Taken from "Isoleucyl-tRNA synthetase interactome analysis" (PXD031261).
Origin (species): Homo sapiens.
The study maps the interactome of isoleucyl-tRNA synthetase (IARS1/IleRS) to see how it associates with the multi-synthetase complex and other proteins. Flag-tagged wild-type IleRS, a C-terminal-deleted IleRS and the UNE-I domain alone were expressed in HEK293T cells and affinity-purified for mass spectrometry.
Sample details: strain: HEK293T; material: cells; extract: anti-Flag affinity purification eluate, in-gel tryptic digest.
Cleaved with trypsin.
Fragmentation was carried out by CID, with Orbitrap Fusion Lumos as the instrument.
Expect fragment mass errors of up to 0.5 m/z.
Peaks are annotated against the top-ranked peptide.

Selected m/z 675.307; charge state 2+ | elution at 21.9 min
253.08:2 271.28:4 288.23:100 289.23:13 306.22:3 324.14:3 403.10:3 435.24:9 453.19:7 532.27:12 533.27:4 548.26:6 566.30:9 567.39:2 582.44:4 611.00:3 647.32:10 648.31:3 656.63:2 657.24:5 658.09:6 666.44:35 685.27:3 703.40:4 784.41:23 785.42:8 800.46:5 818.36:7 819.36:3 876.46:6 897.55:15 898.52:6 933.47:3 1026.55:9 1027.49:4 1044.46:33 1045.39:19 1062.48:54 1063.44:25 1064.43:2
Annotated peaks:
288.23,y2
532.27,y4
647.32,y5
784.41,y6
897.55,y7
1026.55,y8
582.44,y9²⁺
611.00,y10²⁺
324.14,b3
453.19,b4
566.30,b5
703.40,b6
818.36,b7
1062.48,b9
271.28,y2-NH3
306.22,b3-H2O
435.24,b4-H2O
548.26,b5-H2O
685.27,b6-H2O
800.46,b7-H2O
1044.46,b9-H2O
666.44,p-H2O²⁺
533.27,y4+i
567.39,b5+i
648.31,y5+i
785.42,y6+i
819.36,b7+i
898.52,y7+i
1027.49,y8+i
1045.39,b9-H2O+i
1063.44,b9+i
Interpretation: EGHELHDEDIR
Estimated probability: 99%
Modified residues: none
Chemical formula: C55H84N18O22
Monoisotopic mass: 1348.6008 Da
Share of listed intensity explained: 91%
Bond coverage: 8 of 10
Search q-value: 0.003
From protein: Isoleucine--tRNA ligase, cytoplasmic (IARS1, P41252)
Protein positions: 936-946
Protein's organism: Homo sapiens
Precursor neutral mass: 1348.599 Da